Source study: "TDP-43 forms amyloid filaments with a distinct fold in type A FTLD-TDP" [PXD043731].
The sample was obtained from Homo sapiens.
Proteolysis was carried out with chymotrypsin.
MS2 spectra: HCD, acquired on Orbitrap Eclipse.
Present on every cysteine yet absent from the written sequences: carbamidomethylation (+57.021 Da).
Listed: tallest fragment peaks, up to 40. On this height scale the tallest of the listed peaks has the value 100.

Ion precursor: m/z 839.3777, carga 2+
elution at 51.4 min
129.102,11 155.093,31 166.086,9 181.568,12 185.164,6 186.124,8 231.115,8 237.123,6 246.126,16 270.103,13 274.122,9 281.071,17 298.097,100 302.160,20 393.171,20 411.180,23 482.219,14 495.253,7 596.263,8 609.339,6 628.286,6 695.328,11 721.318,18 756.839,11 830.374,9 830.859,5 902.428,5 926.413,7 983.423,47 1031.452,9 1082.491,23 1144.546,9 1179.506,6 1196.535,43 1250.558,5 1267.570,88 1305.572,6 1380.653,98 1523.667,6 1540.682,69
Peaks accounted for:
m/z 298.097: b2
m/z 1380.653: y13
m/z 1267.570: y12
m/z 1540.682: y14
m/z 983.423: y9
m/z 1196.535: y11
m/z 1082.491: y10
m/z 411.180: b3
m/z 393.171: b3-H2O
m/z 721.318: b13++
m/z 246.126: int. CI-CO
m/z 482.219: b4
m/z 270.103: a2
m/z 756.839: b14++
m/z 695.328: b6
m/z 166.086: y1
m/z 830.374: precursor-H2O++
m/z 274.122: int. CI
m/z 596.263: b5
m/z 1523.667: y14-NH3
m/z 237.123: y2
m/z 1179.506: y11-NH3
m/z 628.286: b11++
m/z 830.859: precursor-NH3++
Potential peptides:
* HCIANVGSREMGEAF (prob. 0.99)
Modifications: only the fixed ones
Matched intensity: 80%
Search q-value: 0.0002
Protein match: AP-2 complex subunit alpha-1 (AP2A1, O95782)
Protein positions: 133-147
Organism: Homo sapiens
Observed mass: 1676.741 Da
Residues the ladder does not order: G7-M11, G12-E13